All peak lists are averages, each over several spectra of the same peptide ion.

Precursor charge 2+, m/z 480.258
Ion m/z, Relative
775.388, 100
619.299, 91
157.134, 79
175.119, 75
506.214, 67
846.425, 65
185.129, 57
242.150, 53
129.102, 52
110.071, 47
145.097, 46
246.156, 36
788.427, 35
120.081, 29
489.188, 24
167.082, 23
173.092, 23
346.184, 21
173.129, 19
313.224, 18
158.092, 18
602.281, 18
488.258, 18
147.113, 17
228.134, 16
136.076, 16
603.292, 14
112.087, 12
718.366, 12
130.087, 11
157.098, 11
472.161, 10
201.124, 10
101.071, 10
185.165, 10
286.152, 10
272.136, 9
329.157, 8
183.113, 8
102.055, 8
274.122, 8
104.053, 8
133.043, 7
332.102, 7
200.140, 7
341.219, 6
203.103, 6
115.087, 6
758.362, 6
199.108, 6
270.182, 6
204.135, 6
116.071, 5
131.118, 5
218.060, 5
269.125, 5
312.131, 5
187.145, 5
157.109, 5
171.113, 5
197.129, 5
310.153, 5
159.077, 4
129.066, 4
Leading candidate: LAGVIC[Carbamidomethyl]GNR [0.99]
Modifications: carbamidomethylation on C6 | Chemical formula: C39H70N14O12S | Order taken from the database: G7-N8
Fragment ions:
175.119: y1
346.184: y3
506.214: y4
619.299: y5
310.153: y5²⁺
718.366: y6
775.388: y7
846.425: y8
185.129: b2
242.150: b3
341.219: b4
157.109: y1-H2O
158.092: y1-NH3
272.136: y2-NH3
329.157: y3-NH3
489.188: y4-NH3
758.362: y7-NH3
157.134: a2
313.224: a4
101.071: int(AG-CO)
129.066: int(AG)
129.102: int(GV-CO)
157.098: int(GV)
218.060: int(C[Carbamidomethyl]G)
228.134: int(AGV)
270.182: int(GVI)
274.122: int(IC[Carbamidomethyl])
332.102: int(C[Carbamidomethyl]GN)
112.087: immonium R-NH3
133.043: immonium C(cam)

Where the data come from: The biological source of the sample is Escherichia coli. The method of fragmentation was HCD.